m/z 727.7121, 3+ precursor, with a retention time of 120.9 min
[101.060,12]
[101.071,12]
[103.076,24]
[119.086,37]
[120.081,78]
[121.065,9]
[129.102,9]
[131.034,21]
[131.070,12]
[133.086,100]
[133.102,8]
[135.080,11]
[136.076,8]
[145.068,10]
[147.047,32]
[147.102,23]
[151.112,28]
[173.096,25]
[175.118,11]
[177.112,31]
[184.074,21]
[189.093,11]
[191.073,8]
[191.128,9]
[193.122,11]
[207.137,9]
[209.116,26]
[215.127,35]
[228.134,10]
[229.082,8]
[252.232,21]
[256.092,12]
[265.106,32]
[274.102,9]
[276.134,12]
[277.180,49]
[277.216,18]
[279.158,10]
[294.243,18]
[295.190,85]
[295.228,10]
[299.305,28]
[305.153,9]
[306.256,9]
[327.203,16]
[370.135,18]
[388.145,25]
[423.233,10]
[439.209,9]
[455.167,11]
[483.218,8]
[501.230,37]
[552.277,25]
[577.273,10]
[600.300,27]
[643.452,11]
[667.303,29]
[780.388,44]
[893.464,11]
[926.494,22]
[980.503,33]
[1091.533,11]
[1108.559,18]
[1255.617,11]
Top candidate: (cam)-DTNLVLNVFQSLLDEFTR 65%; or D(cam)TNLVLNVFQSLLDEFTR 5%; or none of these 30%
Peak identities, assuming the first: [(175.118, "y1"), (423.233, "y3"), (552.277, "y4"), (667.303, "y5"), (780.388, "y6"), (893.464, "y7"), (980.503, "y8"), (1108.559, "y9"), (1255.617, "y10"), (274.102, "b2"), (388.145, "b3"), (501.230, "b4"), (600.300, "b5"), (926.494, "b8"), (1091.533, "y9-NH3"), (256.092, "b2-H2O"), (370.135, "b3-H2O"), (483.218, "b4-H2O"), (327.203, "internal NLV"), (101.071, "imm Q"), (120.081, "imm F")]

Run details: Organisms in this study: Homo sapiens and Mus musculus. Cleaved with trypsin. For these spectra the fragmentation method was HCD.